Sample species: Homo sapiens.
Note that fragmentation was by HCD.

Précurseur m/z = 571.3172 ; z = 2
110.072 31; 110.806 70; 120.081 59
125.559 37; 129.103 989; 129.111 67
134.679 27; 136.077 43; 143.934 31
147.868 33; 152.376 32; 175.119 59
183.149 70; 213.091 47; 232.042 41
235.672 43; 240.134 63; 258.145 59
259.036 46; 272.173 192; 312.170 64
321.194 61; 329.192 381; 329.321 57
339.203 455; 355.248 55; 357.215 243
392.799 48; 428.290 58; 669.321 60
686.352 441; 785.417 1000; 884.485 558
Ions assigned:
175.119: y1
272.173: y2
686.352: y5
785.417: y6
884.485: y7
258.145: b2
357.215: b3
669.321: y5-NH3
240.134: b2-H2O
339.203: b3-H2O
Ranked matches:
#1 KQ(+0.98)VVEERPR [fairly confident, 85%]
PTMs: deamidation on Q2
Formula: C48H84N16O16
Intensity explained: 57%